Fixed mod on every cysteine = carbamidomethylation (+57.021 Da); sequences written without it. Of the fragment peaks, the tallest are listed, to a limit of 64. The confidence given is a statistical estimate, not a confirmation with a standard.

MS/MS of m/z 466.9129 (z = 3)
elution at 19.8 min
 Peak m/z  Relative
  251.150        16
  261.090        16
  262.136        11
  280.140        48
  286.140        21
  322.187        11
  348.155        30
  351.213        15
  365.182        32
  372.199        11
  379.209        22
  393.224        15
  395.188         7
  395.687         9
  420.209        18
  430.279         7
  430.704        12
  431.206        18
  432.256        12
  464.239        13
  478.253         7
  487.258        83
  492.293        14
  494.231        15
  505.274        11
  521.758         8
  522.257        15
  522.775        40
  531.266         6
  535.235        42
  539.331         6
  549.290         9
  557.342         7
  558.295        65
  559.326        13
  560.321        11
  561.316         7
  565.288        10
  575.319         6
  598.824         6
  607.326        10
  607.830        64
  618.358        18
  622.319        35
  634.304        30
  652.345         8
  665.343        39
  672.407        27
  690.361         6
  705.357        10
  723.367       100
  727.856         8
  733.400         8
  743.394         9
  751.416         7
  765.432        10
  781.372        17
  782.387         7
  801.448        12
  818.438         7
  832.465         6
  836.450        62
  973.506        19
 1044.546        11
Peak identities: y2 = 262.136 | y4 = 420.209 | b5-18 = 487.258 | b5 = 505.274 | y5 = 535.235 | b6 = 618.358 | y6 = 634.304 | b7 = 765.432 | y7 = 781.372
Suggested sequence: YKGGVLFVDSADK
Match probability: 0.99
Mods: none
Chemical formula: C64H99N15O20
Calculated monoisotopic mass: 1397.7191 Da
Mass error: -1.6 ppm
Share of listed intensity explained: 19%
Measured neutral mass: 1397.717 Da
Stretches of unproven order: Y1-V5, S10-A11, D12-K13

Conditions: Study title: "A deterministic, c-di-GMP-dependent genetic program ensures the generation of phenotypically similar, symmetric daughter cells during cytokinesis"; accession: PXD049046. Taxonomy: Myxococcus xanthus. The study asks how the diguanylate cyclase DmxA is recruited to the cell division site in Myxococcus xanthus and how its cytokinesis-timed c-di-GMP burst yields phenotypically similar daughter cells. Proximity labelling with miniTurbo-tagged baits (DmxA, FtsK) versus an sfGFP-miniTurbo control was used in cephalexin-treated cells to find divisome partners. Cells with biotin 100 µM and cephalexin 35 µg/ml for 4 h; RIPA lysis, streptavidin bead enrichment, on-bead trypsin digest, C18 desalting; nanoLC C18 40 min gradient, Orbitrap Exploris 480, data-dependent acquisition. Sample details: material: cells; treatment: biotin 100 µM and cephalexin 35 µg/ml; time: 4 h; medium: 1% CTT liquid medium; extract: streptavidin enrichment of biotinylated proteins, on-bead tryptic digest. The proteins were cleaved with trypsin. Tandem mass spectra were obtained on Orbitrap Exploris 480 by means of HCD fragmentation.